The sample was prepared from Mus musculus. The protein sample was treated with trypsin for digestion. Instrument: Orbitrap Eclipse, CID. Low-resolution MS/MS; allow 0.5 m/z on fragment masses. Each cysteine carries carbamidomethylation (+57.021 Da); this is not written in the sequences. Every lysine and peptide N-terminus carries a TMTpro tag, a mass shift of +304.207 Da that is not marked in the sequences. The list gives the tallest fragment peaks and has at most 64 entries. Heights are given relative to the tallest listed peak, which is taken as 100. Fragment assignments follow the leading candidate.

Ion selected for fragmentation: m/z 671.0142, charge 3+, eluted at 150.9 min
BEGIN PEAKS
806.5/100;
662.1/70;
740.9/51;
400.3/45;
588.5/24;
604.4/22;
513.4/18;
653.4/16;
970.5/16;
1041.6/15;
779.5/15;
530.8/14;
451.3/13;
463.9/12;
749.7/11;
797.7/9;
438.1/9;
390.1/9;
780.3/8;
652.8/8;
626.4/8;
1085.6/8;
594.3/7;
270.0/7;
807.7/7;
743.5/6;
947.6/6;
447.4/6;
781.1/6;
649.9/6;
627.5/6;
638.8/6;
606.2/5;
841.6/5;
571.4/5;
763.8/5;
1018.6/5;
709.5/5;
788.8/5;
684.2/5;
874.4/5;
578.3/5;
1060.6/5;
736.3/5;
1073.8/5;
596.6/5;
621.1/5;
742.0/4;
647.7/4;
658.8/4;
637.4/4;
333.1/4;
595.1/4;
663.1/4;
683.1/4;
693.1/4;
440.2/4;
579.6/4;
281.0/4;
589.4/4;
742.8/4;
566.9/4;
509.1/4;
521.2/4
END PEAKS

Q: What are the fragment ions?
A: y4 (400.3) | y5 +L (513.4) | y6 +L (626.4) | y9 +PCS (970.5) | y10 +D (1085.6) | b2 +AA (447.4) | b3 +F (594.3) | b5 +AN (779.5) | b6^2 +F (463.9) | b7 +D (1041.6) | b9^2 +PC (649.9) | b11^2 +SL (749.7) | b12^2 +L (806.5) | b11-H2O^2 (740.9) | b12-H2O^2 (797.7) | b5 isotope (780.3)

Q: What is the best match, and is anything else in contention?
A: {"AAFANFDPCSLLPGNL": "confident"}

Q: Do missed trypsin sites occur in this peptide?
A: It has none.

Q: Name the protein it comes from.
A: Carbonic anhydrase 2 (Ca2, P00920), residues 173 to 188.

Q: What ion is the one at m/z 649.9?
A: The ion observed at m/z 649.9 is b9^2. It represents the first 9 residues (AAFANFDPC), charge 2+.